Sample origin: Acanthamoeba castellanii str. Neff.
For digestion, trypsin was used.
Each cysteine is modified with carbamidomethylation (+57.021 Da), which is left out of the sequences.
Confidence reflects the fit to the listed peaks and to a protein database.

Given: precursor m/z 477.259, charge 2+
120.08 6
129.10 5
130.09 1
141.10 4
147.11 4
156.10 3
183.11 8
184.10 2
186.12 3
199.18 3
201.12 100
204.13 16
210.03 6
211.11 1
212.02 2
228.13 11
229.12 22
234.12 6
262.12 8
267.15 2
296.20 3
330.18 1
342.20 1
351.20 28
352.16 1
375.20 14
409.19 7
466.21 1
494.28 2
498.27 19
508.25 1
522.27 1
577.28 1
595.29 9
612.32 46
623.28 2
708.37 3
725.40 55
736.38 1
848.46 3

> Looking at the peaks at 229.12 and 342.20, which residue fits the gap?
The two peaks differ by 113.08; this matches leucine or isoleucine (L/I), residue mass 113.08.

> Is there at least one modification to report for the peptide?
Modifications to report: none.

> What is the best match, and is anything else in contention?
DLINFFGK 0.99

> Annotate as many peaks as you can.
147.11 = y1; 204.13 = y2; 351.20 = y3; 498.27 = y4; 612.32 = y5; 725.40 = y6; 229.12 = b2; 342.20 = b3; 129.10 = y1-H2O; 130.09 = y1-NH3; 186.12 = y2-H2O; 595.29 = y5-NH3; 708.37 = y6-NH3; 211.11 = b2-H2O; 201.12 = a2; 228.13 = int. IN; 234.12 = int. NF-CO; 262.12 = int. NF; 352.16 = int. FFG; 375.20 = int. INF; 409.19 = int. NFF; 466.21 = int. NFFG; 522.27 = int. INFF; 120.08 = F immonium

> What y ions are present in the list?
y1, y2, y3, y4, y5 and y6.